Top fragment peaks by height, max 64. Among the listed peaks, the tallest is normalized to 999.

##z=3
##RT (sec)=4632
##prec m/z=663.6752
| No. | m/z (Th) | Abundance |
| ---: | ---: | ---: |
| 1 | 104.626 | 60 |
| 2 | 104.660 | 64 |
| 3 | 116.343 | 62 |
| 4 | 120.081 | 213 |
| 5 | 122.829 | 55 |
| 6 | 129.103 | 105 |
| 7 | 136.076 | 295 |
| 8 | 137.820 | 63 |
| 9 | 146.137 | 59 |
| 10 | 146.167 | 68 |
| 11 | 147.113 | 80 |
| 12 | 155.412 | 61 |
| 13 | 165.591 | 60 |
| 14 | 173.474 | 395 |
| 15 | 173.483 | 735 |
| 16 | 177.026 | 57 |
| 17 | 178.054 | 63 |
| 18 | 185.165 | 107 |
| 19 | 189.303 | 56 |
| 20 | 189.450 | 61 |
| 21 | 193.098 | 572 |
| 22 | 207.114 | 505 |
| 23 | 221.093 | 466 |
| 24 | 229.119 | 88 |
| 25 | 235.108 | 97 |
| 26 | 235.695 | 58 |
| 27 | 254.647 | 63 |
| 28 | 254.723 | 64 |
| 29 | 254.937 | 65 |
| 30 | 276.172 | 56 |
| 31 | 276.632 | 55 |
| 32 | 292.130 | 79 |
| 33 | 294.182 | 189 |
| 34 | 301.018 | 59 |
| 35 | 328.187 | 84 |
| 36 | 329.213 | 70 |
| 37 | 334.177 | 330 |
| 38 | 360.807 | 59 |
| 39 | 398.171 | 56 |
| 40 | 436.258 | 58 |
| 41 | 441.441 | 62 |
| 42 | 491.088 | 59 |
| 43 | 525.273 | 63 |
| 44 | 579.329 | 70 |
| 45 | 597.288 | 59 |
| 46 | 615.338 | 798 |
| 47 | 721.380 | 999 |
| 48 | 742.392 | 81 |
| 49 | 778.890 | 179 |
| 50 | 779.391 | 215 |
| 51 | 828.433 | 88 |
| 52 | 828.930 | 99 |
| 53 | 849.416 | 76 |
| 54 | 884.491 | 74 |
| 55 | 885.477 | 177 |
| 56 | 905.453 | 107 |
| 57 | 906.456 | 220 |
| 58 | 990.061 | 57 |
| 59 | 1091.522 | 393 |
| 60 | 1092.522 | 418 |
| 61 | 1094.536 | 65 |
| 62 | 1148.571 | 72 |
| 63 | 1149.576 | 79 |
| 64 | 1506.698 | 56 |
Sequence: GYLVDPDPSRPEVQAAFK (good)
Mods: none
Molecular formula: C90H137N23O28
Explained intensity: 47%
Organism: Nitratidesulfovibrio vulgaris
Precursor neutral mass: 1988.004 Da
Peak assignments: 147.113 y1 | 294.182 y2 | 436.258 y4 | 615.338 y11++ | 721.380 y13++ | 778.890 y14++ | 828.433 y15++ | 221.093 b2 | 334.177 b3 | 129.103 y1-H2O | 276.172 y2-H2O | 193.098 a2 | 229.119 int(EV) | 328.187 int(LVD) | 120.081 immonium F | 136.076 immonium Y | 779.391 y14++ iso1 | 828.930 y15++ iso1

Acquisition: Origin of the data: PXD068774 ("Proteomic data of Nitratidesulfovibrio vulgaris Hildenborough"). The specimen is from Nitratidesulfovibrio vulgaris str. Hildenborough. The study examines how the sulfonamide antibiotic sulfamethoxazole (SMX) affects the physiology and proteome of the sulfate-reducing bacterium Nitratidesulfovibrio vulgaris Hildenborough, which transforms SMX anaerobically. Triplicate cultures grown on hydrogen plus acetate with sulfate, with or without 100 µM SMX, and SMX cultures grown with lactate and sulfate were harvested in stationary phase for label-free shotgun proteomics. Sample details: strain: Hildenborough DSM 644; material: whole cell pellet; treatment: no sulfamethoxazole; dose: 0 µM; medium: hydrogen, acetate, sulfate; time: day 31, late stationary phase; extract: tryptic digest of crude extract. Proteins were digested with trypsin. How were the spectra acquired? On Orbitrap Fusion, using HCD.